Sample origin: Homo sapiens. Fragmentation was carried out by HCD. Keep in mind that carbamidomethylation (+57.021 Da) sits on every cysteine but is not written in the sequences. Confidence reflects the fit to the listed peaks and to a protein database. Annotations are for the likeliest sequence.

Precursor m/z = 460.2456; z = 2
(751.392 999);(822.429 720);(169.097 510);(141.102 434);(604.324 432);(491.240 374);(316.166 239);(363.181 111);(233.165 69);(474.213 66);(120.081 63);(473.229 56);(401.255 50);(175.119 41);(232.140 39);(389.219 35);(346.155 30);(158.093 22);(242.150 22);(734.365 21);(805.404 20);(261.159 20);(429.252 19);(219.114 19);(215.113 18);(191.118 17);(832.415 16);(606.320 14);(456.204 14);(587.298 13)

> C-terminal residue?
Residue: arginine (R).

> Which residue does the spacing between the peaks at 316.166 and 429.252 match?
The gap amounts to 113.086; the matching residue is leucine or isoleucine (L/I) at residue mass 113.084.

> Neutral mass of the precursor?
918.477 Da [(m/z − 1.00728) × 2].

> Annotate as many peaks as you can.
* 120.081 = imm F
* 141.102 = a2
* 158.093 = y1-NH3
* 169.097 = b2
* 175.119 = y1
* 191.118 = internal AF-CO
* 215.113 = y2-NH3
* 219.114 = internal AF
* 232.140 = y2
* 233.165 = internal FI-CO
* 242.150 = internal IQ
* 261.159 = internal FI
* 316.166 = b3
* 346.155 = y3-NH3
* 363.181 = y3
* 389.219 = internal FIQ
* 401.255 = a4
* 429.252 = b4
* 473.229 = y4-H2O
* 474.213 = y4-NH3
* 491.240 = y4
* 587.298 = y5-NH3
* 604.324 = y5
* 734.365 = y6-NH3
* 751.392 = y6
* 805.404 = y7-NH3
* 822.429 = y7

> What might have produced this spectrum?
PAFIQMGR
ID confidence: near certain, 99%
Alternative assignments: none